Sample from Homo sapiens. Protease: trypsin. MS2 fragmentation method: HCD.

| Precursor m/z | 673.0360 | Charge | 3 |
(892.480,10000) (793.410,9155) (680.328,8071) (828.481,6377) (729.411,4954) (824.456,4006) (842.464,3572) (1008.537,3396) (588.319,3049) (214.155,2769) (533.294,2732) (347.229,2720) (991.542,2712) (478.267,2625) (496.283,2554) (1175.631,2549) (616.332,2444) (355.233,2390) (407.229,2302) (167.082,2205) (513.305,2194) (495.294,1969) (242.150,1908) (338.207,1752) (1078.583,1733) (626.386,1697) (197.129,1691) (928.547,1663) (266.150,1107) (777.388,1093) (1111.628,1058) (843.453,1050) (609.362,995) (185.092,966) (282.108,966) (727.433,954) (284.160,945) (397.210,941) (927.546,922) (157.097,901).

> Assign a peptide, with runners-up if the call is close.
{"QLLSALTDPSVVIM[Oxidation]ADSLK": 0.99}

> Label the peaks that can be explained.
157.097 -> PS-CO internal, 167.082 -> PS-H2O internal, 185.092 -> PS internal, 214.155 -> a2, 242.150 -> b2, 266.150 -> PSV-H2O internal, 284.160 -> PSV internal, 338.207 -> b3-NH3, 347.229 -> y3, 355.233 -> b3, 397.210 -> y7++, 495.294 -> b5-H2O, 496.283 -> y9++, 513.305 -> b5, 533.294 -> y5, 588.319 -> y11++, 609.362 -> b6-NH3, 616.332 -> y6-CH4SO, 626.386 -> b6, 680.328 -> y6, 727.433 -> b7, 729.411 -> y7-CH4SO, 793.410 -> y7, 824.456 -> b8-H2O, 828.481 -> y8-CH4SO, 842.464 -> b8, 892.480 -> y8, 927.546 -> y9-CH4SO, 991.542 -> y9, 1008.537 -> b10-H2O, 1078.583 -> y10, 1111.628 -> y11-CH4SO, 1175.631 -> y11

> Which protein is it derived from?
Oxysterol-binding protein-related protein 5 (OSBPL5, Q9H0X9), residues 116 to 134.

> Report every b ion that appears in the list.
b2, b3, b5, b6, b7 and b8.